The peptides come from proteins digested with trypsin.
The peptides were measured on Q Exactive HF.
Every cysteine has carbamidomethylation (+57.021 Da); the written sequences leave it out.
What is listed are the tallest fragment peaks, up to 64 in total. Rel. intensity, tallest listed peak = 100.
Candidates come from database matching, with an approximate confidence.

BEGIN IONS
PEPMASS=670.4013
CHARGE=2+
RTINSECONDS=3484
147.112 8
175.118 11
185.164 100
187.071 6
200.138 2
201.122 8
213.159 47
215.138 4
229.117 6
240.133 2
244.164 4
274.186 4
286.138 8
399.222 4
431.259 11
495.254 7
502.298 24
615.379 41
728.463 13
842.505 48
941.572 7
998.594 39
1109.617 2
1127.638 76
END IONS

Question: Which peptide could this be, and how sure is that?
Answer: LVEGVNILANAVK, probability 99%

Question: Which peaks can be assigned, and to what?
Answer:
  185.164 a2
  1127.638 y11
  842.505 y8
  213.159 b2
  615.379 y6
  998.594 y10
  502.298 y5
  728.463 y7
  431.259 y4
  147.112 y1
  201.122 int VE-CO
  286.138 int VEG
  941.572 y9
  187.071 int EG
  229.117 int VE
  399.222 b4
  1109.617 y11-H2O

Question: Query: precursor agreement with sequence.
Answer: The calculated m/z comes out at 670.4008, for an error of +0.7 ppm.

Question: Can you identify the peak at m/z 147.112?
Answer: m/z 147.112 is identified as y1, representing the last residue (K), charge 1+.